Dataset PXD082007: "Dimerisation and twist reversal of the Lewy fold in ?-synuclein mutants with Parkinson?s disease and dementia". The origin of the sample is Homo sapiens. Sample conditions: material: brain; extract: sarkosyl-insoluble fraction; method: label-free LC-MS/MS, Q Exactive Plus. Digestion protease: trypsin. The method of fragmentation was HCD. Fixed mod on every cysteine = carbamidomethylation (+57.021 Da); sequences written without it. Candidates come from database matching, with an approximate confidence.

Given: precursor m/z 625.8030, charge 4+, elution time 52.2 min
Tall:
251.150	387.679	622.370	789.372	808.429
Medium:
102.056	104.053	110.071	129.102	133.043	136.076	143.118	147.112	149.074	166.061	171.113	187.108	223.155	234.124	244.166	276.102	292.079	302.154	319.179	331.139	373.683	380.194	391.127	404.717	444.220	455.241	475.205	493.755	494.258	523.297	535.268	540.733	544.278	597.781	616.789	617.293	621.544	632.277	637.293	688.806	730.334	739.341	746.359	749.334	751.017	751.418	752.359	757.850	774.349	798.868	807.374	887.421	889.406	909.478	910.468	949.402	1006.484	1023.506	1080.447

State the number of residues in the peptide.
22 residues.

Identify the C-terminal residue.
K (lysine).

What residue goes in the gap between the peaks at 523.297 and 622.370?
Gap: 99.073 | Match: valine (V) | Residue mass: 99.068

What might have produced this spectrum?
LHEAEGHIVTCETNTGEVYRGK
Confidence: 99%

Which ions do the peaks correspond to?
102.056 -> immonium E, 110.071 -> immonium H, 129.102 -> y1-H2O, 133.043 -> immonium C(cam), 136.076 -> immonium Y, 147.112 -> y1, 187.108 -> y2-NH3, 223.155 -> a2, 251.150 -> b2, 380.194 -> b3, 387.679 -> b7 2+, 391.127 -> TCE internal, 404.717 -> y7 2+, 444.220 -> b8 2+, 455.241 -> y8 2+, 493.755 -> b9 2+, 494.258 -> b9 2+ M+1, 523.297 -> y4, 535.268 -> b10-H2O 2+, 544.278 -> b10 2+, 621.544 -> p-NH3 4+, 622.370 -> y5, 637.293 -> b6, 688.806 -> b12 2+, 730.334 -> b13-H2O 2+, 739.341 -> b13 2+, 746.359 -> a7, 749.334 -> y13-NH3 2+, 757.850 -> y13 2+, 774.349 -> b7, 798.868 -> y14-NH3 2+, 807.374 -> y14 2+, 808.429 -> y7, 909.478 -> y8, 1006.484 -> y9-NH3

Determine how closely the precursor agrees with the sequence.
The calculated m/z comes out at 625.8026, for an error of +0.7 ppm.

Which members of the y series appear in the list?
y1, y4, y5, y7, y8, y13 and y14.

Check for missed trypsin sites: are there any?
Missed cleavage count: 1; located after R20.